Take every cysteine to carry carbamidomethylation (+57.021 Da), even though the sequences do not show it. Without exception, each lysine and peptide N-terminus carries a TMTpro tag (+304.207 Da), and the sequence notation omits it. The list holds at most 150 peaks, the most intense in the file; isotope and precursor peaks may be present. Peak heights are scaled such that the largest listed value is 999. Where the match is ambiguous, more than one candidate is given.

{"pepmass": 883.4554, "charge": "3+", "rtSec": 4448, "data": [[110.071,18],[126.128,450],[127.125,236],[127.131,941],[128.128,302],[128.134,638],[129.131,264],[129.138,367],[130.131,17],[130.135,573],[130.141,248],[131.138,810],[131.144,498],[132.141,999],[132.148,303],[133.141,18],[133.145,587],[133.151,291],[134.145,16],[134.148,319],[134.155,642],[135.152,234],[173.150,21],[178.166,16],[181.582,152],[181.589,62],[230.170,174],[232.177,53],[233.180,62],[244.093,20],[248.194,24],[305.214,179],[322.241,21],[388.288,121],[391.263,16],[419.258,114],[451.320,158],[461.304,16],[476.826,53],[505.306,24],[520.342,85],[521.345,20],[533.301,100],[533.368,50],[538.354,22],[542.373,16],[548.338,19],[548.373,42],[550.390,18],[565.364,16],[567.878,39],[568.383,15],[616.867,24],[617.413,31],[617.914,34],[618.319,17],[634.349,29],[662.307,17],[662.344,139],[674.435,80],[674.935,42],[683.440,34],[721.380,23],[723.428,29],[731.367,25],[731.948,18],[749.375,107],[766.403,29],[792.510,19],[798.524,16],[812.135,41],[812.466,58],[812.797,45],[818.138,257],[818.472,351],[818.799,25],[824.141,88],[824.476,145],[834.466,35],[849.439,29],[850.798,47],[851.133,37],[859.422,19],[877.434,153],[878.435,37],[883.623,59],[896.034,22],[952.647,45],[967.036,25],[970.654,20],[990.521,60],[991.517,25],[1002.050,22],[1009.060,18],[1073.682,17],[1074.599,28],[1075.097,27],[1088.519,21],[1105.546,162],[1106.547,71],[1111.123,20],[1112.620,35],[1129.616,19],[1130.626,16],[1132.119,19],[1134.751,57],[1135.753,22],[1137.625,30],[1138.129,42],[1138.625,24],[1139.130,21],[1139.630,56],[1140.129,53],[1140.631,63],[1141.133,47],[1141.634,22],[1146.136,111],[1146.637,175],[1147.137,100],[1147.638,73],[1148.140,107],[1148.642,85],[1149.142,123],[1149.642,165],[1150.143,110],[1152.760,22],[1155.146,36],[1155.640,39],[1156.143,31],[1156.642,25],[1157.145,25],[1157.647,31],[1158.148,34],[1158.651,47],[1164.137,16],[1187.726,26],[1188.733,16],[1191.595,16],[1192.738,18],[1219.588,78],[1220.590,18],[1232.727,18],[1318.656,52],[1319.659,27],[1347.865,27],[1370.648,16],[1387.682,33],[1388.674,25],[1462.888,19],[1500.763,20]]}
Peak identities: y1 at 451.320; y2 at 618.319; b1 at 419.258; b2 at 533.301; b3 at 662.344; b4 at 749.375; b5 at 877.434; b6 at 990.521; b7 at 1105.546; b8 at 1219.588; b9 at 1318.656; y2-H3PO4 at 520.342; y3-H3PO4 at 952.647; y3-H3PO4++ at 476.826; y4-H3PO4++ at 533.368; y5-H3PO4 at 1232.727; y5-H3PO4++ at 616.867; y7-H3PO4++ at 723.428; b4-H2O at 731.367; b5-H2O at 859.422; b7-NH3 at 1088.519; b10-H3PO4 at 1387.682; b11-H3PO4 at 1500.763; b12-H3PO4++ at 967.036; a1 at 391.263; a2 at 505.306; a3 at 634.349; a4 at 721.380; a5 at 849.439; a8 at 1191.595; precursor-H3PO4+++ at 850.798; VS[Phospho]IK internal at 812.466; tag ion at 305.214; reporter ion at 126.128; reporter ion at 127.125; reporter ion at 127.131; reporter ion at 128.128; reporter ion at 128.134; reporter ion at 129.131; reporter ion at 129.138; reporter ion at 130.131; reporter ion at 130.135; reporter ion at 130.141; reporter ion at 131.138; reporter ion at 131.144; reporter ion at 132.141; reporter ion at 132.148; reporter ion at 133.141; reporter ion at 133.145; reporter ion at 133.151; reporter ion at 134.145; reporter ion at 134.148; reporter ion at 134.155; reporter ion at 135.152; y2-H3PO4 13C at 521.345; precursor-H3PO4+++ 13C at 851.133; b5 13C at 878.435; b6 13C at 991.517; b7 13C at 1106.547; b8 13C at 1220.590; b9 13C at 1319.659; b10-H3PO4 13C at 1388.674
Sequence: NNESQLDNVS[Phospho]IKS[Phospho]K (prob. 0.99)
Elemental formula: C88[13C]21H187N23[15N]6O41P2; Theoretical neutral mass: 2647.3441 Da; Precursor error: +0.1 ppm; Explained intensity: 71%; Cleavages seen: 11 of 13; Protein match: Uncharacterized protein (PF3D7_1241500, Q8I514); Taxon: Plasmodium falciparum; Observed mass: 2647.344 Da; Order not fixed by the main ion series: S10-K12

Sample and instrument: Sample origin: Plasmodium falciparum 3D7. Proteolysis was carried out with trypsin. For these measurements the instrument was Orbitrap Eclipse and fragmentation was done by HCD.